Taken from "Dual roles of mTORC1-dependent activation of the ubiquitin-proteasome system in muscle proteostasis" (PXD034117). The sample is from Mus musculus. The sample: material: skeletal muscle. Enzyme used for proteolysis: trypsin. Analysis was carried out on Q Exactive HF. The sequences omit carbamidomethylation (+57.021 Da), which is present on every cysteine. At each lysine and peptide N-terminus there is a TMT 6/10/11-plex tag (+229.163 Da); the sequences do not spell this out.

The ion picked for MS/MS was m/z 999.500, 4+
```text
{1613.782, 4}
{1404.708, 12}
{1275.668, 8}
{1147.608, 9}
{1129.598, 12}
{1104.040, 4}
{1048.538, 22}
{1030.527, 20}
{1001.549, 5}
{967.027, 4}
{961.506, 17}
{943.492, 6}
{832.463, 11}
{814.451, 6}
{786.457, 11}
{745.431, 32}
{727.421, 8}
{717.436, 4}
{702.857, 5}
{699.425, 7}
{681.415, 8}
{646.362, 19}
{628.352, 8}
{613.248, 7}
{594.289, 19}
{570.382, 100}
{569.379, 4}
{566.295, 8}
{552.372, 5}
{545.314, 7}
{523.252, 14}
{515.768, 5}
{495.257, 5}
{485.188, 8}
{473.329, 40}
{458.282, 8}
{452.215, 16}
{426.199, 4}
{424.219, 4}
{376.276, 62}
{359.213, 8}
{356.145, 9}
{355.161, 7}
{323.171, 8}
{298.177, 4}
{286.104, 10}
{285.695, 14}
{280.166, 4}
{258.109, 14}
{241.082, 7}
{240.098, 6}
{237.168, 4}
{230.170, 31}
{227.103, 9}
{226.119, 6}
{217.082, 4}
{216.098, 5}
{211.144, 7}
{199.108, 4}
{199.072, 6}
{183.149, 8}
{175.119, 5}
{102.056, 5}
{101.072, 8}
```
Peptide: EVSTVSESVQEPLSSPPQEAAPEEEQSQSEPPK
Confidence: high, 99%
Mods: only the fixed ones | Formula: C164[13C]8H274N40[15N]2O66 | Monoisotopic mass: 3993.9584 Da | Matched intensity: 92% | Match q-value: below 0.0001 | Protein match: Myomesin-1 (Myom1, Q62234) | Residues: 875-907
Fragment assignments:
  101.072 imm(Q)
  102.056 imm(E)
  183.149 internal-PL-CO
  199.072 internal-SE-H2O
  199.108 internal-EP-CO
  211.144 internal-PL
  216.098 internal-QS
  217.082 internal-SE
  226.119 internal-PQ
  227.103 internal-EP
  230.170 tag ion
  237.168 y2(2+)
  240.098 internal-QE-H2O
  258.109 internal-QE
  280.166 internal-PLS-H2O
  285.695 y3(2+)
  298.177 internal-PLS
  323.171 internal-PPQ
  355.161 internal-QEP
  356.145 internal-PEE
  359.213 b1
  376.276 y1
  426.199 internal-PQEA
  452.215 internal-PPQE
  458.282 b2
  473.329 y2
  485.188 internal-PEEE
  523.252 internal-PPQEA
  545.314 b3
  552.372 y3-H2O
  570.382 y3
  594.289 internal-PPQEAA
  613.248 internal-PEEEQ
  628.352 b4-H2O
  646.362 b4
  681.415 y4-H2O
  699.425 y4
  717.436 a5
  727.421 b5-H2O
  745.431 b5
  786.457 y5
  814.451 b6-H2O
  832.463 b6
  943.492 b7-H2O
  961.506 b7
  1001.549 y7
  1030.527 b8-H2O
  1048.538 b8
  1104.040 y18(2+)
  1129.598 y8
  1147.608 b9
  1275.668 b10
  1404.708 b11
  1613.782 y12